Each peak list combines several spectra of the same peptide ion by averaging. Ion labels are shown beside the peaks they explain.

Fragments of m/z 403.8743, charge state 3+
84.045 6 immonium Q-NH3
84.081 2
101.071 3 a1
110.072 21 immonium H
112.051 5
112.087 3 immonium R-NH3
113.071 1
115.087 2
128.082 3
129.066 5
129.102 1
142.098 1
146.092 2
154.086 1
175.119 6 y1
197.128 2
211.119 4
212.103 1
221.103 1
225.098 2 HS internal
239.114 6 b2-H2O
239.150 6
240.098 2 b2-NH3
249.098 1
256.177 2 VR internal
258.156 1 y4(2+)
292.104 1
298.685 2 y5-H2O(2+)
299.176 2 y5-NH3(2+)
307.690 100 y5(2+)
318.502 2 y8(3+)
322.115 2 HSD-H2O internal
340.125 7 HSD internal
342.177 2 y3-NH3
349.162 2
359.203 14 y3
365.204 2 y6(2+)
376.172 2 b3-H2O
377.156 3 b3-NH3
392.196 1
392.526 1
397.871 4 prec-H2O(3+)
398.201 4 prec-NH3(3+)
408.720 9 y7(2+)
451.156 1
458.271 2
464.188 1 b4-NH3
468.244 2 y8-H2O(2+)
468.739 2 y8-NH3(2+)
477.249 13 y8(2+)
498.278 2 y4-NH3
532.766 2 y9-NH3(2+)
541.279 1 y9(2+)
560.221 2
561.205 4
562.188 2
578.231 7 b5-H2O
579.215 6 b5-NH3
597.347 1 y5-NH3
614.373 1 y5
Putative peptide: QQHSDVRPSR
Confidence: near certain
Mods: none; Molecular formula: C48H80N20O17; Calculated mass: 1208.6010 Da; Intensity explained: 81%; Bond coverage: 8 of 9; Protein: Uncharacterized protein YjbR (yjbR, P0AF50); Species: Escherichia coli; Order not shown by the fragments: P8-S9

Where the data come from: Taxonomy: Escherichia coli. Acquired with HCD fragmentation.